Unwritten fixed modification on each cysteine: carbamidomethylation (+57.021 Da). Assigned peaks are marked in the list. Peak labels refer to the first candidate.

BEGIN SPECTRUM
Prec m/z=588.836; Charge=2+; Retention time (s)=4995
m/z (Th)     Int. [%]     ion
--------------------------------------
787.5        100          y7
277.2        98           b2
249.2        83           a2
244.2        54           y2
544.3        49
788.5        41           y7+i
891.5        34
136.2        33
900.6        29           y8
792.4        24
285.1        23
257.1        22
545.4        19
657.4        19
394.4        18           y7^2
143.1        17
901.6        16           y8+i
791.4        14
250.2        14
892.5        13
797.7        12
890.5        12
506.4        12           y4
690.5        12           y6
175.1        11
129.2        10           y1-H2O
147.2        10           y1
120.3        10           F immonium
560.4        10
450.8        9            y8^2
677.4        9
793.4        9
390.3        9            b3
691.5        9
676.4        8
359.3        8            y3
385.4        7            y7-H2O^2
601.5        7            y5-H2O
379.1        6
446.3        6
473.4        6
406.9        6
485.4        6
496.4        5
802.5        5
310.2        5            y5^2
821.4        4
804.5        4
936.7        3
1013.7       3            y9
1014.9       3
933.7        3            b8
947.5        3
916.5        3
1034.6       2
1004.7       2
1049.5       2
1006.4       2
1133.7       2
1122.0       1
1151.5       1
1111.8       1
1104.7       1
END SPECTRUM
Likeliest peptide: YLLPALFDPK (99%)
Modified residues: none; Formula: C59H89N11O14; Bond coverage: 9 of 9

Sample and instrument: Species sampled: Arabidopsis thaliana. Affinity purification-mass spectrometry was used to identify proteins interacting with the Arabidopsis histone H3K4 methyltransferase SDG2 and the COMPASS-like subunit S2Lb. Immunoprecipitates from myc-SDG2 and S2Lb-GFP expressing seedlings were compared with wild-type seedling controls across biological replicates. Conditions of this sample: material: seedlings; time: 10 days old. Proteins were digested with trypsin. The instrument used was Orbitrap Fusion. The fragment scans are low resolution (about ±0.5 m/z).